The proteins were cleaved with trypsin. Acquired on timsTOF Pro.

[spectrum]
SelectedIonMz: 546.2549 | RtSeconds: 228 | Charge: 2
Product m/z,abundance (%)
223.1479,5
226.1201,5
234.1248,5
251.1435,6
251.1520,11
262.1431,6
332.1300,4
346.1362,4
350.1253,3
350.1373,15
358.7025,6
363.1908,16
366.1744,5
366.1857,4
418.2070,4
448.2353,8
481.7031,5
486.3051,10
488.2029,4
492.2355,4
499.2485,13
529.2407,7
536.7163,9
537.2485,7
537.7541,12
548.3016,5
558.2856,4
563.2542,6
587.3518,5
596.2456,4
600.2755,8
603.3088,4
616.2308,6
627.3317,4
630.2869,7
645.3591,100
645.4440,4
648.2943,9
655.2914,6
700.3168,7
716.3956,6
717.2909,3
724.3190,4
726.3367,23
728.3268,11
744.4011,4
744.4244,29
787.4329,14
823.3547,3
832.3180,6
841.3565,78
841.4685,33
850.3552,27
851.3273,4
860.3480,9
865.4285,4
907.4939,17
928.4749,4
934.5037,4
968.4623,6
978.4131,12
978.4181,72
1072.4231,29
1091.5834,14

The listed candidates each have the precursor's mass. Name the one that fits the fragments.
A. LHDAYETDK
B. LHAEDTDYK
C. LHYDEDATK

Final answer: A, LHDAYETDK. For the b and y ions, the match counts are 10 for A, 4 for B and 4 for C.

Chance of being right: 0.99
Ions assigned: y2 at 262.1431, y3 at 363.1908, y4 at 492.2355, y5 at 655.2914, y6 at 726.3367, y7 at 841.3565, y8 at 978.4181, b2 at 251.1520, b3 at 366.1744, b5 at 600.2755, y7-H2O at 823.3547, parent-H2O^2 at 537.2485, int(DAY) at 350.1373